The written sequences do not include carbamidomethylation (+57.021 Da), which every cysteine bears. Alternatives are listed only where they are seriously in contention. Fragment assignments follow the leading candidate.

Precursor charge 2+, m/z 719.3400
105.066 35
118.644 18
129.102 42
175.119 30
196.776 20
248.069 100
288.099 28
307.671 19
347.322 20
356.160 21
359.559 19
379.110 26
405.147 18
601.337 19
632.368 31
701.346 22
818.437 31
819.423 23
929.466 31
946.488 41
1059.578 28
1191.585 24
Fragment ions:
y1 175.12
y5 632.37
y7 818.44
y8 946.49
y9 1059.58
b2 248.07
b3 379.11
y8-NH3 929.47
Sequence: SCMLQADSEKLR (confidence 90%)
Formula: C57H100N18O21S2
Monoisotopic mass: 1436.6752 Da
Matched intensity: 49%
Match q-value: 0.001

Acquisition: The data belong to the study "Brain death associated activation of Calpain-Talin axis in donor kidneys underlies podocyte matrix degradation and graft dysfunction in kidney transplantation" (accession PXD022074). Species of origin: Homo sapiens. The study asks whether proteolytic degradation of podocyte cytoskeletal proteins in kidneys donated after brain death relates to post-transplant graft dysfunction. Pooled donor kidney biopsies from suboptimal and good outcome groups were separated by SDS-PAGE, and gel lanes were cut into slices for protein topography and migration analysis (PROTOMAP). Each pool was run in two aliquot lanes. Conditions of this sample: run type: fraction series; material: kidney cortex biopsy, pooled; fraction: gel slice 08. The digestion used trypsin. These spectra were measured on Q Exactive HF.